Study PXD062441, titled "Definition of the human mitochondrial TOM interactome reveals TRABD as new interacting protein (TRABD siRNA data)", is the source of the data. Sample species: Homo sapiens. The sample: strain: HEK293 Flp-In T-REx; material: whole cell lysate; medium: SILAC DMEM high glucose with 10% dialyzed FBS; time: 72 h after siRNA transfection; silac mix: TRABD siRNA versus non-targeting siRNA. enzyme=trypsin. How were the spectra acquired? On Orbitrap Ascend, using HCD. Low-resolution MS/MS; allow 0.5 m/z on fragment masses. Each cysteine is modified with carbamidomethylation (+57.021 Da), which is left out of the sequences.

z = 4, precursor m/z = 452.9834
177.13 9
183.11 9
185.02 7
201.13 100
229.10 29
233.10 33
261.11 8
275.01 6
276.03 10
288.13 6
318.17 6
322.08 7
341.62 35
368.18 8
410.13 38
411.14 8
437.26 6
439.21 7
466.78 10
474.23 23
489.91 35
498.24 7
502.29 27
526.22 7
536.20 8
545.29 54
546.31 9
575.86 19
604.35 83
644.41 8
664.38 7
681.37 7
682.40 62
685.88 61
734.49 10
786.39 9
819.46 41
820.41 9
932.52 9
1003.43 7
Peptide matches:
#1 DLLPYGFAIHHAGMTR[Label:13C(6)15N(4)]	99%
Precursor error: -1.2 ppm
Explained intensity: 80%
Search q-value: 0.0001
Taxon: Homo sapiens
Measured neutral mass: 1807.904 Da
Peak labels: 201.13 -> a2; 604.35 -> y11²⁺; 682.40 -> y6; 685.88 -> y12²⁺; 545.29 -> y5; 819.46 -> y7; 410.13 -> y7²⁺; 489.91 -> y13³⁺; 341.62 -> y6²⁺; 229.10 -> b2; 502.29 -> y9²⁺; 474.23 -> y4; 575.86 -> y10²⁺; 734.49 -> y13²⁺; 466.78 -> y8²⁺; 932.52 -> y8; 820.41 -> y7 13C; 546.31 -> y5 13C; 185.02 -> y1; 664.38 -> y6-H2O; 1003.43 -> y9